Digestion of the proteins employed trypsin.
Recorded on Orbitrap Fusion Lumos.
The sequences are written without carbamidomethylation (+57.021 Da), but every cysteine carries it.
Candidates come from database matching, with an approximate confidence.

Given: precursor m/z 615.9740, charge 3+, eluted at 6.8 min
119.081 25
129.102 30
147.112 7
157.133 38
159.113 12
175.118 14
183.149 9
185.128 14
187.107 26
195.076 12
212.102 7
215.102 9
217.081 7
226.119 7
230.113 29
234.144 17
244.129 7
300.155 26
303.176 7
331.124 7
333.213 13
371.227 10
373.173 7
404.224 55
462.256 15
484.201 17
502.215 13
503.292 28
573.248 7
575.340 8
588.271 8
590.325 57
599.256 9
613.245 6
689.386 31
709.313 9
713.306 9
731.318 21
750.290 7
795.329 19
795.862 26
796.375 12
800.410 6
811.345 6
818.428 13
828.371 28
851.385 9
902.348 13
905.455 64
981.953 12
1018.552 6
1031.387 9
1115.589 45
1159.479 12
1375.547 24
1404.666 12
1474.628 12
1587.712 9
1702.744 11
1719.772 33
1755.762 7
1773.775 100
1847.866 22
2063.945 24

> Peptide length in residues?
Residues: 16.

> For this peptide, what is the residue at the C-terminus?
Lysine, symbol K.

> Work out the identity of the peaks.
129.102 is y1-H2O, 147.112 is y1, 212.102 is b2-H2O, 230.113 is b2, 234.144 is y2, 331.124 is int SEN, 333.213 is y3, 373.173 is int EDK, 462.256 is y4, 502.215 is int EDKE, 575.340 is y5, 689.386 is y6, 713.306 is b6-H2O, 731.318 is b6, 800.410 is y7-H2O, 811.345 is b7-NH3, 818.428 is y7, 828.371 is b7, 905.455 is y8, 1115.589 is y10

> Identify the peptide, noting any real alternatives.
TQEDKEPISENIEVSK
Posterior probability: 0.99